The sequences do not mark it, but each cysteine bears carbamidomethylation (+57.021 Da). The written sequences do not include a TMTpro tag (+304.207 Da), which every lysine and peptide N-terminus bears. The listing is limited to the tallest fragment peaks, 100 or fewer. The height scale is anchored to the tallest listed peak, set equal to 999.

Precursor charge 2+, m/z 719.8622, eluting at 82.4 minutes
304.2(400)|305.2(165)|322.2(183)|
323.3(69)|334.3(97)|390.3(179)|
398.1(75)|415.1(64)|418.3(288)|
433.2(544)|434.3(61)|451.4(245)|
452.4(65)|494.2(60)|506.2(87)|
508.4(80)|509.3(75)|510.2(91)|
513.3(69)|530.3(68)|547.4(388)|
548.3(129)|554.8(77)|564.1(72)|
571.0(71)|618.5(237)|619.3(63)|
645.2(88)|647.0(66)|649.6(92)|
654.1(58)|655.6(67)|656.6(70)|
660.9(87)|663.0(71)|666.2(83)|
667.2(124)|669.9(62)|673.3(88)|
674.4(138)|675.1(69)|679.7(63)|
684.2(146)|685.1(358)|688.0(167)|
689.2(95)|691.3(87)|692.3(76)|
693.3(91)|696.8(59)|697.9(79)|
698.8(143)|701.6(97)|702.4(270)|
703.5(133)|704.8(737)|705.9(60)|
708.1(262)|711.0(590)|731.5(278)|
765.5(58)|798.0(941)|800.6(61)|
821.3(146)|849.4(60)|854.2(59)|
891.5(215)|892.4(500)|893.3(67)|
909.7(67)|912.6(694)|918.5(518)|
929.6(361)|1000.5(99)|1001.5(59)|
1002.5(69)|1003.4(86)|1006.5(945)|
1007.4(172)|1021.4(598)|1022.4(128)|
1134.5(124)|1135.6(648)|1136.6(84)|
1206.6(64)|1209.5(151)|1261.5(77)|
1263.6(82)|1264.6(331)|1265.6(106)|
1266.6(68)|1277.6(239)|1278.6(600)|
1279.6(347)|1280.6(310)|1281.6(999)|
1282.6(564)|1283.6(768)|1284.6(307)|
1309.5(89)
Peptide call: IEALCDEER (99%)
Modified residues: only the fixed ones
Calculated monoisotopic mass: 1437.7094 Da
Precursor mass error: +0.3 ppm
Bond coverage: 8 of 8
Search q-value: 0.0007
Neutral mass: 1437.710 Da
Annotation: 304.2 (y_2), 390.3 (a_1), 415.1 (y_3-H2O), 418.3 (b_1), 433.2 (y_3), 434.3 (y_3 isotope), 547.4 (b_2), 618.5 (b_3), 619.3 (b_3 isotope), 708.1 (y_5), 711.0 (precursor-H2O++), 731.5 (b_4), 821.3 (y_6), 891.5 (b_5), 892.4 (y_7), 893.3 (y_7 isotope), 1003.4 (y_8-H2O), 1006.5 (b_6), 1007.4 (b_6 isotope), 1021.4 (y_8), 1022.4 (y_8 isotope), 1135.6 (b_7), 1136.6 (b_7 isotope), 1264.6 (b_8), 1265.6 (b_8 isotope)

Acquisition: Taxon: Homo sapiens. The sample: strain: HEK293; material: streptavidin pulldown of cell lysate; extract: biotinylated proteins (BASU proximity labelling, streptavidin enrichment); mixed conditions: ZIKV sfRNA-BoxB or control RNA motif, Zika virus or mock infection. Digestion: trypsin. Spectra were recorded on Q Exactive HF using CID fragmentation. Expect fragment mass errors of up to 0.5 m/z.